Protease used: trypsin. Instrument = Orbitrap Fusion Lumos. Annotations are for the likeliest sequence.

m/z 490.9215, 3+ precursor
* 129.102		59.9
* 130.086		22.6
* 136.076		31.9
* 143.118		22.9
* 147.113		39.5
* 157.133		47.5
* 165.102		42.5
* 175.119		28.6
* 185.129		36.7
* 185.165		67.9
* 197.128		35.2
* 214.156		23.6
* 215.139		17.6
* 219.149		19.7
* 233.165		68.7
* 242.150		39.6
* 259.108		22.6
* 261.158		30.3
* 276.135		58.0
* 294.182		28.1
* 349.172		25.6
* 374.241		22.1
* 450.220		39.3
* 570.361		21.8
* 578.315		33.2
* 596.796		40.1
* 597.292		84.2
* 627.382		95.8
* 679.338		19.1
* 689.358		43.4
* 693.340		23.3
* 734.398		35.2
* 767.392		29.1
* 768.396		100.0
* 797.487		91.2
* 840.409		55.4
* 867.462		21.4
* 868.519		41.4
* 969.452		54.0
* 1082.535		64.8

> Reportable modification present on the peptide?
No reportable modification.

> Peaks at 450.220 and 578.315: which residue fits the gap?
They sit 128.095 apart, and that matches lysine (K) (residue mass 128.095).

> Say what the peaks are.
147.113,y1 +K
349.172,y3 +SD
450.220,y4 +T
578.315,y5 +K
693.340,y6 +D
840.409,y7 +F
969.452,y8 +E
1082.535,y9 +L
679.338,y11^2+ +FQ
261.158,b2 +IF
129.102,y1-H2O
130.086,y1-NH3
597.292,y10-NH3^2+
596.796,b10-NH3^2+
233.165,a2

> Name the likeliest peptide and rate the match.
IFQLEFDKTSDK 99%

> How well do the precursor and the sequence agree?
The calculated m/z is 490.9207, so the error is +1.7 ppm.

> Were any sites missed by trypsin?
Yes, 1; the enzyme did not cut after K8.

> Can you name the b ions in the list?
b2.

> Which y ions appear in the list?
y1, y3, y4, y5, y6, y7, y8, y9 and y11.